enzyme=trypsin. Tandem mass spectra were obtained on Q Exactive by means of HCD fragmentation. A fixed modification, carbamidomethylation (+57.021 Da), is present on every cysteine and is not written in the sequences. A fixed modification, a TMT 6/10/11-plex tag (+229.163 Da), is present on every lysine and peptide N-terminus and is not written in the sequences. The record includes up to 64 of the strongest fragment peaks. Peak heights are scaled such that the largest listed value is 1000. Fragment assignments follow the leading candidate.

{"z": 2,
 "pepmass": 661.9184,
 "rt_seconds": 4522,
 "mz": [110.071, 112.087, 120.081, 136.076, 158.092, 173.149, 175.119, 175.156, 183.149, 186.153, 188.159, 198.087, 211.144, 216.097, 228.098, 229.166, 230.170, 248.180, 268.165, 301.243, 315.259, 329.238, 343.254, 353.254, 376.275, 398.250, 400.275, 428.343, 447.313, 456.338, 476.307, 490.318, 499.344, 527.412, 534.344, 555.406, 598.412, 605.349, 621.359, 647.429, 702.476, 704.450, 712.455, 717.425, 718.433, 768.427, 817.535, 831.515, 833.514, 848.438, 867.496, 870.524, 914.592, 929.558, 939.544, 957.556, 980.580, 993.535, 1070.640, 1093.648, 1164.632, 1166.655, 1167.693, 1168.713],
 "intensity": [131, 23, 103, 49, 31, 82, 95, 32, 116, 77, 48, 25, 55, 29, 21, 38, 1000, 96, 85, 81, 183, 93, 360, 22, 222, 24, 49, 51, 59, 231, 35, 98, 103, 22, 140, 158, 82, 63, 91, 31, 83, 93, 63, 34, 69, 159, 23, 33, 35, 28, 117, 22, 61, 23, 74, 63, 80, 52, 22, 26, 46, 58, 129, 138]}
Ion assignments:
230.17  whole tag
343.25  b1+
456.34  b2+
376.28  y1+
315.26  a1+
768.43  y4+
555.41  b3+
867.50  y5+
120.08  imm(F)
490.32  y2+
621.36  y3+
702.48  b4+
980.58  y6+
428.34  a2+
833.51  b5+
527.41  a3+
Candidates:
1) LIVFMNK 99%
Mods: only the fixed ones; Formula: C57[13C]8H109N11[15N]2O13S; Calculated mass: 1321.8198 Da; Precursor mass error: +1.9 ppm; Matched intensity: 51%; Cleavages seen: 6 of 6; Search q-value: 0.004; Measured neutral mass: 1321.822 Da; Specificity: one end was not made by the enzyme